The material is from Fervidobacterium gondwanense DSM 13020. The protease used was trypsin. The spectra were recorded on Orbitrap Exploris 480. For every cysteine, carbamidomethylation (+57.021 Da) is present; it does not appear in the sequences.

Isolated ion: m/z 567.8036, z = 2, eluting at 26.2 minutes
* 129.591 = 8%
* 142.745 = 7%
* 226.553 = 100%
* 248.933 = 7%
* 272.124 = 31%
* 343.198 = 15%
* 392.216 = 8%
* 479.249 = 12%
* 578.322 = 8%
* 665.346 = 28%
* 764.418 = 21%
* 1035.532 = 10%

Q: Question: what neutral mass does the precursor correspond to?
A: Taking the proton mass 1.00728 off the m/z and then multiplying by 2 gives 1133.593 Da.

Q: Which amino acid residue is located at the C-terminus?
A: K (lysine).

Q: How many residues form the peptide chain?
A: 12 residues.

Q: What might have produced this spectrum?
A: VGDVVSVSGSTK (99%)

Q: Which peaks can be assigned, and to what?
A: 272.124 = b3, 665.346 = y7, 764.418 = y8, 479.249 = y5, 1035.532 = y11, 392.216 = y4, 578.322 = y6

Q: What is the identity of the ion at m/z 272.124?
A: m/z 272.124 is labelled b3, which refers to the first 3 residues (VGD), charge 1+.

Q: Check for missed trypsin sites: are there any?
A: Count: 0.